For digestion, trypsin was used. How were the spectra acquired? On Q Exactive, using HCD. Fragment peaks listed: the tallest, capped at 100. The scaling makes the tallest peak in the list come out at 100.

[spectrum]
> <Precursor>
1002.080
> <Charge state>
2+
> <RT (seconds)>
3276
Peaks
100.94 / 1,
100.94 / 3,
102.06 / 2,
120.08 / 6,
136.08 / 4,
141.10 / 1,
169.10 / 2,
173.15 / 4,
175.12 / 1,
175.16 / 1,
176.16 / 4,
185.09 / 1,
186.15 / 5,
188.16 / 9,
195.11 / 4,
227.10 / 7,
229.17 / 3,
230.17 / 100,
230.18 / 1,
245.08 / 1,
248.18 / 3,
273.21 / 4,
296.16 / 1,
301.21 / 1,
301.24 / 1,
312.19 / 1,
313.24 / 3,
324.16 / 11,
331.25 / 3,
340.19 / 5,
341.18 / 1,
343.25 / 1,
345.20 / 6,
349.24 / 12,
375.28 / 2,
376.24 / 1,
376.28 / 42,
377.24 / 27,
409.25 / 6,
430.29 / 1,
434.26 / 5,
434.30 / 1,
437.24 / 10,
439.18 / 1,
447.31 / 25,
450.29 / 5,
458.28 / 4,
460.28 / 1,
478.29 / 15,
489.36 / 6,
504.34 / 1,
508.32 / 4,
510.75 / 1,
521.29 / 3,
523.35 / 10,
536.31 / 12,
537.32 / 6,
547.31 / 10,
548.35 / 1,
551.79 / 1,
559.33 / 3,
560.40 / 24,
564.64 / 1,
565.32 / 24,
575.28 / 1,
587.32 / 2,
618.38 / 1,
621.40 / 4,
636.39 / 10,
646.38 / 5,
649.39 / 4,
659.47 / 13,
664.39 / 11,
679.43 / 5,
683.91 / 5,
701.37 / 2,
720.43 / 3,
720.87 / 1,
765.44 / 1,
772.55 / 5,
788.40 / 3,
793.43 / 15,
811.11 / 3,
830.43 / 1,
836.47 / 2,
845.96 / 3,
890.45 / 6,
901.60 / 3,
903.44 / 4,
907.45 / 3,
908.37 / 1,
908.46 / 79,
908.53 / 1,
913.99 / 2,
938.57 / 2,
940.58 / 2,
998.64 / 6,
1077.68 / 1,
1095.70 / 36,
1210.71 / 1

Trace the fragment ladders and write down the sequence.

The precursor ion (m/z 1002.080, charge 2+) has a neutral mass of 2002.145 Da.

The y series goes from the C-terminus, and its starting value is water plus a proton (19.018):
y1 376.28: +357.26 = K(+229.16)
y2 447.31: +71.03 = A
y3 560.40: +113.09 = L/I
y4 659.47: +99.07 = V
y5 772.55: +113.08 = L/I
y6 901.60: +129.05 = E
y7 998.64: +97.04 = P
y8 1095.70: +97.06 = P
Difference between MH+ and the last y ion: 907.45 = a stretch of undetermined residues

Reading from the N-terminal end, the b series starts at a proton (1.007):
b1 377.24: +376.23 = F with the terminal +229.16
b2 478.29: +101.05 = T
b3 565.32: +87.03 = S
b4 664.39: +99.07 = V
b5 793.43: +129.04 = E
b6 908.46: +115.03 = D

matched_peptide = (+229.16)-FTSVEDPPEIVLAK(+229.16); calculated_mass = 2002.139 Da. The masses do not tell L from I, so that choice is not read from the ladders.

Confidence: very strong, 99%
Marked peaks: 376.28 is y1, 447.31 is y2, 560.40 is y3, 659.47 is y4, 772.55 is y5, 901.60 is y6, 998.64 is y7, 1095.70 is y8, 548.35 is y8^2, 377.24 is b1, 478.29 is b2, 565.32 is b3, 664.39 is b4, 793.43 is b5, 908.46 is b6, 430.29 is y2-17, 1077.68 is y8-18, 460.28 is b2-18, 547.31 is b3-18, 646.38 is b4-18, 890.45 is b6-18, 349.24 is a1, 450.29 is a2, 537.32 is a3, 636.39 is a4, 765.44 is a5, 195.11 is int(PP), 227.10 is int(PE), 245.08 is int(ED), 324.16 is int(PPE), 340.19 is int(PEI), 437.24 is int(PPEI), 439.18 is int(EDPP), 536.31 is int(PPEIV), 649.39 is int(PPEIVL), 102.06 is imm. E, 120.08 is imm. F, 230.17 is cleaved tag